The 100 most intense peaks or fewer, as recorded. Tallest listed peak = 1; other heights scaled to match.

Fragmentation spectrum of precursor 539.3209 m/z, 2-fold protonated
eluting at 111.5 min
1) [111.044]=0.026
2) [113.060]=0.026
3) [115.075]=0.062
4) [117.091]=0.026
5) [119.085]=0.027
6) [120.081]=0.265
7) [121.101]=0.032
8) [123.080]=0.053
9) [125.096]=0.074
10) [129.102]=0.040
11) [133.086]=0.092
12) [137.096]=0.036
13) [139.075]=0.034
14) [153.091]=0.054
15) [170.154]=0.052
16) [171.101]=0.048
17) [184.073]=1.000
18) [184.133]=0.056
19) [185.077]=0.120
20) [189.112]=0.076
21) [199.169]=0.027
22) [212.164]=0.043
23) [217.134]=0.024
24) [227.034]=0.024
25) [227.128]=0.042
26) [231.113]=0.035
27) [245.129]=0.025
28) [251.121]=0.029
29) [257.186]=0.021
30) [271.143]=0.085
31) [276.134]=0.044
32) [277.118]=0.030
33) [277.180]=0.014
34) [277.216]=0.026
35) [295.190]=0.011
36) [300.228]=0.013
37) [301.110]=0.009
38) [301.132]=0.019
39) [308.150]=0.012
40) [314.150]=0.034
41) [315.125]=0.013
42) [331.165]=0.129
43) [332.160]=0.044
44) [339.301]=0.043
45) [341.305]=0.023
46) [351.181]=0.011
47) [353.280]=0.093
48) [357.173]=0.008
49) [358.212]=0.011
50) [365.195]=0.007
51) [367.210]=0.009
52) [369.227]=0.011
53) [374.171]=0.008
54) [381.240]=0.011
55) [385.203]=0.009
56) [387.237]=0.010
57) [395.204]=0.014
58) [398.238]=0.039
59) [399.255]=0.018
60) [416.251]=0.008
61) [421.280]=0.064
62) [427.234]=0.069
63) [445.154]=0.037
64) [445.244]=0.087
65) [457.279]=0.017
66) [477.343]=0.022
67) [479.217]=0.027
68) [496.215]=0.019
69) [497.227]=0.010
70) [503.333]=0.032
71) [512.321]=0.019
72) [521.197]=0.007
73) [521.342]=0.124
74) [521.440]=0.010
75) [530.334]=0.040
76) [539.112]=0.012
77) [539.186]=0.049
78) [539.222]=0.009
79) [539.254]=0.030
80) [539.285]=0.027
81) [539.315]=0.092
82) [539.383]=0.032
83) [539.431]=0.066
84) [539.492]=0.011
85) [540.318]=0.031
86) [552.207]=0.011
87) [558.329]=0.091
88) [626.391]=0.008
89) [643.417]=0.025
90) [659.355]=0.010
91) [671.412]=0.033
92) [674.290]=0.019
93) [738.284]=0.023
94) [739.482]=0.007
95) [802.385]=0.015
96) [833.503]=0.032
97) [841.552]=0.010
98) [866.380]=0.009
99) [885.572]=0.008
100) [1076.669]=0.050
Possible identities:
* PFSIIIQFL | 0.75
* IPFSIIIQF | 0.20
Another sequence also explains some of the peaks.
Measured neutral mass: 1076.627 Da
Peak assignments (best match): 120.08 (imm F); 217.13 (a(2)); 245.13 (b(2)); 314.15 (b(3)-H2O); 332.16 (b(3)); 427.23 (b(4)-H2O); 445.24 (b(4)); 530.33 (a(5)); 558.33 (b(5)); 643.42 (a(6)); 671.41 (b(6))

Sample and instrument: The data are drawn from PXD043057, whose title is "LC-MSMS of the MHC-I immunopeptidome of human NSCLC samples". Taxonomy: Homo sapiens. Conditions of this sample: material: lung tumor tissue; clinical group: non-small cell lung carcinoma; extract: MHC class I immunoprecipitation (W6/32), eluted peptides. The peptides were analyzed without enzymatic digestion. The measurements were made on orbitrap.